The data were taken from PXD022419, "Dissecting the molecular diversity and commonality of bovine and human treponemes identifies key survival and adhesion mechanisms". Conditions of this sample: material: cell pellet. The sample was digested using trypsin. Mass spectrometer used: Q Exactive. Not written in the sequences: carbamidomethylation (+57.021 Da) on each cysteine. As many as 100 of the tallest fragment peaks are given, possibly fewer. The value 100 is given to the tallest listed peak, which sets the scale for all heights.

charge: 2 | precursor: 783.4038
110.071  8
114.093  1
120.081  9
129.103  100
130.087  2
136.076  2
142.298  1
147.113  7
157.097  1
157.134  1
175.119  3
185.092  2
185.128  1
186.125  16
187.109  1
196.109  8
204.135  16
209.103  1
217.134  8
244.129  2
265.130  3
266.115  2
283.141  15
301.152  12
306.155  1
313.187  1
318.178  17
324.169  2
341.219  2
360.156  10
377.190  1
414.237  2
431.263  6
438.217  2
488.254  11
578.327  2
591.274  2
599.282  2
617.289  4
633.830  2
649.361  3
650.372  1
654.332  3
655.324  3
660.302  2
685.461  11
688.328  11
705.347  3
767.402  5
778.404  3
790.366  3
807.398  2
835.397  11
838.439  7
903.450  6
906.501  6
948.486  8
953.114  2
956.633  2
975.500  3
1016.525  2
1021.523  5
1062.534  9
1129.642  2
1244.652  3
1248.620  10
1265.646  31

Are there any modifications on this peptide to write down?
The answer is no.

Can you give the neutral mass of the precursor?
M = (m/z − 1.00728) × 2 = 1564.793 Da.

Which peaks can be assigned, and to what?
y1 +K (147.11), y2 +G (204.14), y3 +N (318.18), y4 +I (431.26), y5 +F (578.33), y6 +A (649.36), y7 +E (778.40), y8 +K (906.50), y9 +D (1021.52), y11 +PF (1265.65), b3 +DGK (301.15), b6 +PFD (660.30), b11 (1248.62), y1-H2O (129.10), y1-NH3 (130.09), y2-H2O (186.13), y2-NH3 (187.11), y4-NH3 (414.24), b3-H2O (283.14), internal PFD (360.16), internal PFDKE (617.29), internal PFDKEA (688.33), Imm-F (120.08)

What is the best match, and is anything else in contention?
DGKPFDKEAFINGK
Estimated probability: 0.99
Apparently also in the isolation window: SAPSYSHASFASISR (2+, m/z 784.38): y1 (175.12), y7 (767.40), y8 (838.44), y9 (975.50), y10 (1062.53)